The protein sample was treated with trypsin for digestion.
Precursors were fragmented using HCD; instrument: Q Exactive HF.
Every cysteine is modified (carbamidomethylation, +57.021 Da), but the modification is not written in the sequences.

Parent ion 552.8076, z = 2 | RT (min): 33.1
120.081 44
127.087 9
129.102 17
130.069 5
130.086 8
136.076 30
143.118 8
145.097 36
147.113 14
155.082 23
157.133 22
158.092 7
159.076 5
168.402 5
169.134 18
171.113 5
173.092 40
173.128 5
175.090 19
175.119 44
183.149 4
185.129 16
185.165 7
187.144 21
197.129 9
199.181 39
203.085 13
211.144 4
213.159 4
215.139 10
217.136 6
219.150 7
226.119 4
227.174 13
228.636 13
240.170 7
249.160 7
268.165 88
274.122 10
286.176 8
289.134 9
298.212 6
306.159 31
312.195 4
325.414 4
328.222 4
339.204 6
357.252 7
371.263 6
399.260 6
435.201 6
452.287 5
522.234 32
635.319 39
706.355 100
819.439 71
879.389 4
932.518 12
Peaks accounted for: 706.355 y6, 268.165 b3-H2O, 819.439 y7, 175.119 y1, 173.092 b2, 635.319 y5, 199.181 IL-CO internal, 145.097 a2, 522.234 y4, 306.159 y2, 155.082 b2-H2O, 157.133 LA-CO internal, 187.144 TI-CO internal, 185.129 LA internal, 227.174 IL internal, 932.518 y8, 215.139 TI internal, 289.134 y2-NH3, 197.129 TI-H2O internal, 286.176 b3, 158.092 y1-NH3, 399.260 b4, 298.212 ILA internal, 371.263 a4, 435.201 y3, 452.287 b5-H2O, 328.222 TIL internal
What it could be:
- ATILALSEMR	99%
Bond coverage: 8 of 9
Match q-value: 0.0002
Order not fixed by the main ion series: A1-T2